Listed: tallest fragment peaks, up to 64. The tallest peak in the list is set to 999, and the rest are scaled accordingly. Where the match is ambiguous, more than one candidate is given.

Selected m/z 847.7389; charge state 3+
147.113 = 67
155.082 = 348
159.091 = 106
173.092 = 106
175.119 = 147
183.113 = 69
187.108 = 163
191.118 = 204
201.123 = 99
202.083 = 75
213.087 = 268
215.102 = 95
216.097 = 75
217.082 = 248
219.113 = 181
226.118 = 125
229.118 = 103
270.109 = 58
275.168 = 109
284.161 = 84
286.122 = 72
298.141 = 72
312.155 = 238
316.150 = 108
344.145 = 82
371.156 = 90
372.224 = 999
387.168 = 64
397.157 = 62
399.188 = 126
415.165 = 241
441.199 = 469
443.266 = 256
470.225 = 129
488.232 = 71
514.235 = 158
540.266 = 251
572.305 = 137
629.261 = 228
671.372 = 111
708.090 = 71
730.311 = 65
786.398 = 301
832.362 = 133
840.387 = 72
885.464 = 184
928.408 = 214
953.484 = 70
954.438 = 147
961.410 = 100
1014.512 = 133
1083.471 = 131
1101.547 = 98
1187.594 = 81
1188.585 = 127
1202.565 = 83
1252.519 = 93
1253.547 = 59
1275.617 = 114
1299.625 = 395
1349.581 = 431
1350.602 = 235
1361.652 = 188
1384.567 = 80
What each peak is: 147.113: y1 +K, 275.168: y3 +GA, 372.224: y4 +P, 443.266: y5 +A, 572.305: y6 +E, 671.372: y7 +V, 786.398: y8 +D, 885.464: y9 +V, 1014.512: y10 +E, 1202.565: y12 +GM, 1299.625: y13 +P, 217.082: b2 +TD, 316.150: b3 +V, 488.232: b5 +TA, 201.123: y2-NH3, 298.141: b3-H2O, 399.188: b4-H2O, 470.225: b5-H2O, 226.118: internal APG, 286.122: internal PGM, 312.155: internal PDV, 344.145: internal DVE, 415.165: internal PGME, 441.199: internal PDVE, 514.235: internal PGMEV, 540.266: internal PDVEV, 629.261: internal PGMEVD
Possible identities:
- TDVTAPDVEVSQPGMEVDVEAPGAK, probability 0.99
Formula: C107H173N27O42S
Calculated mass: 2540.1952 Da
Error: -0.1 ppm
Backbone bonds with an ion: 14 of 24
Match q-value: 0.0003
Observed mass: 2540.195 Da
Order not fixed by the main ion series: T1-D2, T4-A5, P6-Q12, G14-M15, G23-A24

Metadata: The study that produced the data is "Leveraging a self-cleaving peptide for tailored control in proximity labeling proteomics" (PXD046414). The sample material stems from Homo sapiens. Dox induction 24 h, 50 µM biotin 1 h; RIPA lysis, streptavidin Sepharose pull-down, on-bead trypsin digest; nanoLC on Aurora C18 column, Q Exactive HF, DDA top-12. Experimental condition: material: cells; extract: streptavidin pull-down of biotinylated proteins. Digestion: trypsin. Mass spectrometer: Q Exactive HF. Charge deconvolution was applied to those fragments whose charge was readable.